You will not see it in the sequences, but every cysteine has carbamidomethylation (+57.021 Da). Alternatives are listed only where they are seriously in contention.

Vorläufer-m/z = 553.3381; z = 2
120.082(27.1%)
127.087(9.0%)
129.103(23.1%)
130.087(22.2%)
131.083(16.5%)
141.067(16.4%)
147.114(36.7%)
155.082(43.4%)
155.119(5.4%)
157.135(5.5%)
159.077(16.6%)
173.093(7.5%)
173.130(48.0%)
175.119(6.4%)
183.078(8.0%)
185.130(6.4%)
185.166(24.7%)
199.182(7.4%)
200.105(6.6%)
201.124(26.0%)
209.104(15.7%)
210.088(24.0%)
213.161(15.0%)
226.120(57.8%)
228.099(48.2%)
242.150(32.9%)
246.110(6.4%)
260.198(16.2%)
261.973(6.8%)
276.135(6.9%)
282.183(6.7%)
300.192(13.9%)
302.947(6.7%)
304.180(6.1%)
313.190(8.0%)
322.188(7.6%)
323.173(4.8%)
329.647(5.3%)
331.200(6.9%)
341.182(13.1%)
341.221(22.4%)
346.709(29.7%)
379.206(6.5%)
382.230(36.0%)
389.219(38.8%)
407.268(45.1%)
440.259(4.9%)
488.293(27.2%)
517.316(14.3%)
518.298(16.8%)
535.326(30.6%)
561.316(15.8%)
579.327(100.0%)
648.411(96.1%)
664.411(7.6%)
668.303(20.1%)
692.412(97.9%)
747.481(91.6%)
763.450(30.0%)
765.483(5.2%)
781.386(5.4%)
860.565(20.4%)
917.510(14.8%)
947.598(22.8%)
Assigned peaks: 120.082 is F immonium, 129.103 is y1-H2O+, 130.087 is y1-NH3+, 131.083 is a2+, 141.067 is b2-H2O+, 147.114 is y1+, 159.077 is b2+, 228.099 is b3-H2O+, 246.110 is b3+, 260.198 is y2+, 282.183 is internal-SLV-H2O, 300.192 is internal-SLV, 341.182 is b4-H2O+, 341.221 is internal-VIQ, 389.219 is internal-IQF, 407.268 is y3+, 488.293 is internal-VIQF, 517.316 is y4-H2O+, 518.298 is y4-NH3+, 535.326 is y4+, 648.411 is y5+, 747.481 is y6+, 860.565 is y7+, 947.598 is y8+
Sequences that fit:
* GTSLVIQFIK (confident)
Modified residues: none
Formula: C52H88N12O14
Monoisotopic mass: 1104.6543 Da
Matched intensity: 47%
Bond coverage: 8 of 9
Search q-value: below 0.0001

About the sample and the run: Source species: Arabidopsis thaliana. Experimental condition: strain: Col-0; genotype: wild type; material: seedlings (cotyledons); treatment: lincomycin; time: 6 days after sowing; extract: soluble protein fraction. Proteins were cut into peptides with trypsin. Acquired on Q Exactive.